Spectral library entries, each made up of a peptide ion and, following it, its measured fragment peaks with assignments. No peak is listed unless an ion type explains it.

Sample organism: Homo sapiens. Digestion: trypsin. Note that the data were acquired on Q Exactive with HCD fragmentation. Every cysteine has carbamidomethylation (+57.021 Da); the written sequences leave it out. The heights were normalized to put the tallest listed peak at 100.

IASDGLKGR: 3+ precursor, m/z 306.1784
86.097 100 Imm-L/I
131.082 7 int. AS-CO
157.133 6 a2+
159.076 7 int. AS
175.119 9 y1+
185.128 2 b2+
232.140 8 y2+
260.087 2 int. SDG
265.674 14 y5++
323.187 10 y6++
357.697 4 y7-H2O++
360.235 10 y3+
366.703 28 y7++
393.216 7 y8-H2O++
402.222 49 y8++
473.318 2 y4+
530.340 11 y5+
645.367 11 y6+
732.401 4 y7+
Confidence: 99%

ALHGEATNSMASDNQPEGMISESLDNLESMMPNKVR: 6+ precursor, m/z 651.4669
284.123 31 int. PEG
415.163 23 int. PEGM
432.203 32 b9-H2O++
441.208 35 b9++
481.748 27 y8++
508.250 15 b5+
528.248 23 int. PEGMI
542.249 13 b11++
546.269 52 y9++
579.288 25 b6+
602.811 23 y10++
613.376 96 y5+
659.830 39 y11++
662.323 20 b7-H2O+
680.335 21 b7+
708.830 18 y12-NH3++
717.344 100 y12++
744.420 35 y6+
764.325 16 b15++
773.886 34 y13++
793.043 38 y21+++
808.892 13 y14-NH3++
817.402 74 y14++
863.397 38 b9-H2O+
875.458 20 y7+
881.408 66 b9+
881.924 28 y15++
916.437 16 y16-H2O++
916.932 22 y16-NH3++
925.441 84 y16++
962.492 54 y8+
981.984 22 y17++
1012.449 17 b10+
1076.014 18 y19++
1083.488 18 b11+
1091.532 45 y9+
Confidence: 99%

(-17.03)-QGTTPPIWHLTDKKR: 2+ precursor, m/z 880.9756
175.119 12 y1+
303.213 3 y2+
308.196 7 int. PPI
353.145 7 b4-H2O+
371.154 4 b4+
431.308 18 y3+
450.199 3 b5-H2O+
468.209 4 b5+
494.279 2 int. PPIW
542.304 3 y8++
546.339 2 y4+
565.262 2 b6+
647.379 9 y5+
650.348 2 a7+
678.345 5 b7+
686.893 3 y11-H2O++
695.899 100 y11++
746.423 3 y12++
760.466 9 y6+
864.429 4 b8+
871.969 25 precursor-H2O++
897.524 20 y7+
1001.482 6 b9+
1083.606 23 y8+
1114.569 4 b10+
1196.699 3 y9+
1215.620 1 b11+
1293.743 15 y10+
1330.644 13 b12+
1390.796 12 y11+
1458.727 2 b13+
1586.828 7 b14+
Confidence: 99%

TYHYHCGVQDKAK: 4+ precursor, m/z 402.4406
129.102 100 y1-H2O+
130.086 20 y1-NH3+
133.043 14 Imm-C(cam)
136.076 43 Imm-Y
147.113 26 y1+
218.150 21 y2+
237.123 88 a2+
273.134 10 int. YH-CO
301.129 33 int. YH
346.245 12 y3+
397.939 10 precursor-H2O++++
398.188 11 precursor-NH3++++
448.215 45 y11+++
453.229 13 y8++
460.177 10 b7++
461.272 15 y4+
502.570 14 y12+++
571.319 29 y5-H2O+
572.307 19 y5-NH3+
589.331 22 y5+
603.288 9 y10++
745.418 10 y7+
Confidence: 99%

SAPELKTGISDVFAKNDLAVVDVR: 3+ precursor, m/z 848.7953
227.102 14 int. PE
274.186 73 y2+
340.185 11 int. PEL
385.170 7 b4+
468.281 8 int. PELK
498.254 8 b5+
564.821 6 y10++
587.350 6 y5+
600.337 6 y11++
658.386 10 y6+
723.407 10 y13++
727.395 6 b7+
771.470 10 y7+
796.104 61 y22+++
796.435 100 y22+++ iso1
843.121 13 precursor-NH3+++
886.496 10 y8+
909.490 10 y17++
960.013 23 y18++
1000.540 30 y9+
1024.062 17 y19++
1080.606 8 y20++
1081.104 12 y20++ iso1
1099.562 10 b11+
1128.636 10 y10+
1136.096 19 b22++
1136.597 28 b22++ iso1
1193.658 8 y22++
1194.152 13 y22++ iso1
1198.632 8 b12+
1199.662 10 y11+
1416.734 8 b14+
Confidence: 99%